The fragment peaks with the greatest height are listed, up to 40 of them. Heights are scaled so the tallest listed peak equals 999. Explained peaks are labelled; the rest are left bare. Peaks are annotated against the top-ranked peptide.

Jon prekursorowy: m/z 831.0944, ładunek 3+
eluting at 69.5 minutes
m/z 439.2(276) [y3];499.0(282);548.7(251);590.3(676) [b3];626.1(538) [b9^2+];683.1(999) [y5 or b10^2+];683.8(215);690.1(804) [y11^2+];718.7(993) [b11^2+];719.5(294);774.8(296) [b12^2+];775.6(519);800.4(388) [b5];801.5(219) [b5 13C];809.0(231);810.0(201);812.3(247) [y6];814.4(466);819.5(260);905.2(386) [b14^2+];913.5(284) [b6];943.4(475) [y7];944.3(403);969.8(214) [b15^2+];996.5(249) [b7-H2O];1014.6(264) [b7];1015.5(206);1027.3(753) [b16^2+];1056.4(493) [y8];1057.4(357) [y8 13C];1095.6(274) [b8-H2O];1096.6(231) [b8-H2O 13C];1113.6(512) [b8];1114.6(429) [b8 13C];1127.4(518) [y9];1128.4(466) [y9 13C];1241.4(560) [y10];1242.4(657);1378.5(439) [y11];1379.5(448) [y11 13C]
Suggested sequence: [TMT6plex]-TMQPLLTVHNALMEEDTYR 99%
Calculated monoisotopic mass: 2490.2450 Da | Precursor mass error: +6.6 ppm | Cleavages seen: 13 of 18 | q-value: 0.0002

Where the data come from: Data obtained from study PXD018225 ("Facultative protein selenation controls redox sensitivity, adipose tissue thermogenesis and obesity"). organism=Mus musculus. The proteins were cleaved with trypsin. Instrument: LTQ Orbitrap Velos, CID. Fragment masses are of low resolution, good to about 0.5 m/z.